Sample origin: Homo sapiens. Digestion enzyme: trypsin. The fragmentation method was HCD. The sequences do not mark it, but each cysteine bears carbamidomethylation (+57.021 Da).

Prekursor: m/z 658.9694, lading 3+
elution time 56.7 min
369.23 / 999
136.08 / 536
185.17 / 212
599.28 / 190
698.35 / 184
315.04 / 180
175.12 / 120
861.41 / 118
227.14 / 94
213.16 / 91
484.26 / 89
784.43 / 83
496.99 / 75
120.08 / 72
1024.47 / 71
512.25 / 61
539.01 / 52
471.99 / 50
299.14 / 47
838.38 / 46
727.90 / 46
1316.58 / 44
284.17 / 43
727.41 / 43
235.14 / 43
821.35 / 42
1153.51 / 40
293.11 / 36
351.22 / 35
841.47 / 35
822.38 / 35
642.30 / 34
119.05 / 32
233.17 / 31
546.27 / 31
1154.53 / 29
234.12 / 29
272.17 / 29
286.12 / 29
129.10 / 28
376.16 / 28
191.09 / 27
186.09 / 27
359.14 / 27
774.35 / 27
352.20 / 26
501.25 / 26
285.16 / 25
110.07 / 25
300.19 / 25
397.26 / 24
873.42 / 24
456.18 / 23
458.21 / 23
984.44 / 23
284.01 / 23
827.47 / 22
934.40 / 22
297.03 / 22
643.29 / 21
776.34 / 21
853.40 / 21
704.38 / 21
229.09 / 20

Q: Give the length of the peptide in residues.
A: Residues: 16.

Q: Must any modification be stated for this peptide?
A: Yes. What should be reported: acetylation on the N-terminus.

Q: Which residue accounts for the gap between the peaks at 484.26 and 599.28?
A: The gap is 115.02, which matches aspartate (D), residue mass 115.03.

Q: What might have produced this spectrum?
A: (ac)-ALGNNFYEYYVDDPPR
ID confidence: almost certain, 99%

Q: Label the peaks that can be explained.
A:
m/z 175.12: y1
m/z 272.17: y2
m/z 369.23: y3
m/z 484.26: y4
m/z 599.28: y5
m/z 698.35: y6
m/z 861.41: y7
m/z 1024.47: y8
m/z 1316.58: y10
m/z 227.14: b2
m/z 512.25: b5
m/z 822.38: b7
m/z 351.22: y3-H2O
m/z 352.20: y3-NH3
m/z 642.30: b6-NH3
m/z 934.40: b8-NH3
m/z 229.09: int(NN)
m/z 285.16: int(LGN)
m/z 286.12: int(GNN)
m/z 293.11: int(YE)
m/z 376.16: int(NNF)
m/z 456.18: int(YEY)
m/z 120.08: Imm-F
m/z 136.08: Imm-Y

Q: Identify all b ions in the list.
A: b2, b5 and b7.

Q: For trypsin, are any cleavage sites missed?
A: The peptide contains none.